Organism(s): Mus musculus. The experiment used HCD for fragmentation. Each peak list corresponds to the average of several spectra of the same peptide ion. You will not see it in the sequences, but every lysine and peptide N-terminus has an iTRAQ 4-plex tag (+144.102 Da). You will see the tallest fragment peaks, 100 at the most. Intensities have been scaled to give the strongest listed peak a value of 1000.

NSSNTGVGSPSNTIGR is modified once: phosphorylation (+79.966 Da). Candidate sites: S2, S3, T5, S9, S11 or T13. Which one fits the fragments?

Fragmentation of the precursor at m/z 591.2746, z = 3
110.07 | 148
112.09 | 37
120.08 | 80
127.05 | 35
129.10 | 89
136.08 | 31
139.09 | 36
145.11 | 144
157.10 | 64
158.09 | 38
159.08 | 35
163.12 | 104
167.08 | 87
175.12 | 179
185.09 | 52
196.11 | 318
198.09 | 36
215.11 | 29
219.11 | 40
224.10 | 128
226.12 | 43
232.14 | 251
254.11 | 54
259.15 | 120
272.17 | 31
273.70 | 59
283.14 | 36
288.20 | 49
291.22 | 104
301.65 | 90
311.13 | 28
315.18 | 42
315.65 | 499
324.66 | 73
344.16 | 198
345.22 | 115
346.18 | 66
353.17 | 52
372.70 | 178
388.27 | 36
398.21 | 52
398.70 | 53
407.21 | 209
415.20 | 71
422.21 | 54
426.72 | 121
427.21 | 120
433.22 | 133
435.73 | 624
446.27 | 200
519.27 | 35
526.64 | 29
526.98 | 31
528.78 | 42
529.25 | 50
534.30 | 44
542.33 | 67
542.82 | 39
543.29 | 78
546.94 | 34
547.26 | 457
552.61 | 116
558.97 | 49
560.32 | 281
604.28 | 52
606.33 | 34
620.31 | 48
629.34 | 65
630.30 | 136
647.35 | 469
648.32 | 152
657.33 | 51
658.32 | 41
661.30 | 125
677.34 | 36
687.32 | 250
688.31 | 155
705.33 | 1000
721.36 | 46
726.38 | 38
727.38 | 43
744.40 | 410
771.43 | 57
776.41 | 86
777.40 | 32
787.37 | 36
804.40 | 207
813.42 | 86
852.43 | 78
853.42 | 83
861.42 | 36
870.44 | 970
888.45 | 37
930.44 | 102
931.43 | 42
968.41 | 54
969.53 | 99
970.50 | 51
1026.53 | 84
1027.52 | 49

A modification at S9 accounts for y7++ at 372.70, y6 at 647.35 and y7 at 744.40, whereas one at S11 does not. b7 at 804.40 and b8 at 861.42: consistent with S9, not with T5. There is a fit between y5 at 560.32, y6 at 647.35 and y7 at 744.40 and S9, and none between y5 at 560.32, y6 at 647.35 and y7 at 744.40 and T13. The site turns out to be S9: NSSNTGVGS[+79.9663]PSNTIGR.

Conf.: high
Marked peaks: {"175.12": "y1", "232.14": "y2", "345.22": "y3", "446.27": "y4", "560.32": "y5", "647.35": "y6", "744.40": "y7", "372.70": "y7++", "259.15": "b1", "346.18": "b2", "433.22": "b3", "547.26": "b4", "705.33": "b6", "804.40": "b7", "861.42": "b8", "158.09": "y1-NH3", "215.11": "y2-NH3", "543.29": "y5-NH3", "629.34": "y6-H2O", "727.38": "y7-NH3", "813.42": "y8-H3PO4", "407.21": "y8-H3PO4++", "870.44": "y9-H3PO4", "435.73": "y9-H3PO4++", "1026.53": "y11-H3PO4", "604.28": "y12-H2O++", "661.30": "y13-H2O++", "415.20": "b3-H2O", "529.25": "b4-H2O", "630.30": "b5-H2O", "687.32": "b6-H2O", "787.37": "b7-NH3", "930.44": "b9-H3PO4", "519.27": "a4", "677.34": "a6", "776.41": "a7", "129.10": "internal GV-CO", "157.10": "internal GV", "159.08": "internal TG", "167.08": "internal PS-H2O", "185.09": "internal PS", "112.09": "R-NH3 immonium", "145.11": "intact tag", "688.31": "b6-H2O M+1", "931.43": "b9-H3PO4 M+1", "1027.52": "y11-H3PO4 M+1"}